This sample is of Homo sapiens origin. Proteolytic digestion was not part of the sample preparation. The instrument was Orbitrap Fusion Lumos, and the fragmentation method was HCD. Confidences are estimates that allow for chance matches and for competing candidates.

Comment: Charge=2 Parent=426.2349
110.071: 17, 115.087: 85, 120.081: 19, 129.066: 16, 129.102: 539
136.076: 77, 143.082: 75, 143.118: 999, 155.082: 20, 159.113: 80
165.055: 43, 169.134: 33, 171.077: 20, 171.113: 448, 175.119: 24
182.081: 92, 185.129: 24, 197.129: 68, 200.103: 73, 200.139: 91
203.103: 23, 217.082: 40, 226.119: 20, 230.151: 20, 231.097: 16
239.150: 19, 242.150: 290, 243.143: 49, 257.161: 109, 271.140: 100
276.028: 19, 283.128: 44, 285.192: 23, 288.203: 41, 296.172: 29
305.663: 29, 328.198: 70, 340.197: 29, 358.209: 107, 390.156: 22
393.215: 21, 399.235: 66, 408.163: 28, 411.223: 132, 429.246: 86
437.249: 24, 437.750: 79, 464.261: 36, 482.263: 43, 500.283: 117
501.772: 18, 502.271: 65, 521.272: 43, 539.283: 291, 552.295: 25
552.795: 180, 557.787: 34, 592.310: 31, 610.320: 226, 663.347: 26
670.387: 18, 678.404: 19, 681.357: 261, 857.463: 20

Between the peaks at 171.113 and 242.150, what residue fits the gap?
The separation is 71.037, consistent with alanine (A) at residue mass 71.037.

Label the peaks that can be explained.
143.12 → a2+
171.11 → b2+
539.28 → y5+
242.15 → b3+
681.36 → y7+
610.32 → y6+
411.22 → y3+
257.16 → int(GAK)
358.21 → int(GAKT)
271.14 → int(AAGA)
182.08 → y1+
200.14 → int(AK)
115.09 → int(AA-CO)
136.08 → immonium Y
143.08 → int(AA)
200.10 → int(AAG)
328.20 → int(AGAK)
283.13 → y2+
482.26 → y4+
521.27 → y5-H2O+
592.31 → y6-H2O+
305.66 → y6++
663.35 → y7-H2O+
185.13 → int(LA)
393.22 → y3-H2O+
230.15 → int(KT)
670.39 → b8+
129.07 → int(AG)

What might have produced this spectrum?
GLAAGAKTY - confident

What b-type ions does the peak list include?
b2, b3 and b8.